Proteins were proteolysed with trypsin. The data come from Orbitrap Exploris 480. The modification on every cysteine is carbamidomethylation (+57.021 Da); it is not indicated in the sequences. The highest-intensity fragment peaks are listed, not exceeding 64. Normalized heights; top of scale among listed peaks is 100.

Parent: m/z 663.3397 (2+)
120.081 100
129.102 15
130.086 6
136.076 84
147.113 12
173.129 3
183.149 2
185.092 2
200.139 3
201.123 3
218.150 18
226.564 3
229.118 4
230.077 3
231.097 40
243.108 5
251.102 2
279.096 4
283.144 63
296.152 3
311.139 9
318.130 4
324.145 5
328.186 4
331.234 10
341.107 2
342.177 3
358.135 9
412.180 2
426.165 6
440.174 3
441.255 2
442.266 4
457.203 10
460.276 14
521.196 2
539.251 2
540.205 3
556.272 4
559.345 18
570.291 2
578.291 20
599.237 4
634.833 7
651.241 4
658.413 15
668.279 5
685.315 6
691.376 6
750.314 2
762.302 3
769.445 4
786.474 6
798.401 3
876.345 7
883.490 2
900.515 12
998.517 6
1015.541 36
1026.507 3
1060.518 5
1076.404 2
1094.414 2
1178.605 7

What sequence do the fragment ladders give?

A precursor at m/z 663.3397 with charge 2+ means a neutral mass of 1324.665 Da.

y ladder from the C-terminus, baseline water + proton = 19.018:
y1 147.113: +128.095 = K
y2 218.150: +71.037 = A
y3 331.234: +113.084 = L/I
y4 460.276: +129.042 = E
y5 559.345: +99.069 = V
y6 658.413: +99.068 = V
y7 786.474: +128.061 = Q
y8 900.515: +114.041 = N
y9 1015.541: +115.026 = D
y10 1178.605: +163.064 = Y
Spacing between the final y ion and MH+: 147.07 = F

b ions read from the N-terminal end; the starting point is a proton (1.007):
b2 311.139: +310.132 = tentatively F + Y, order unknown
b3 426.165: +115.026 = D
b4 540.205: +114.040 = N

The peptide in the match is FYDNQVVEIAK, at 1324.666 Da by calculation. The ladders do not distinguish L from I.

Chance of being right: 99%
What each peak is: 120.081 imm(F) | 129.102 y1-18 | 130.086 y1-17 | 136.076 imm(Y) | 147.113 y1 | 200.139 y2-18 | 201.123 y2-17 | 218.150 y2 | 229.118 VE internal | 230.077 DN internal | 243.108 NQ internal | 251.102 YD-28 internal | 279.096 YD internal | 283.144 a2 | 311.139 b2 | 328.186 VVE internal | 331.234 y3 | 342.177 NQV internal | 358.135 DNQ internal | 426.165 b3 | 442.266 y4-18 | 457.203 DNQV internal | 460.276 y4 | 521.196 YDNQ internal | 540.205 b4 | 559.345 y5 | 651.241 b5-17 | 658.413 y6 | 750.314 b6-17 | 769.445 y7-17 | 786.474 y7 | 883.490 y8-17 | 900.515 y8 | 998.517 y9-17 | 1015.541 y9 | 1178.605 y10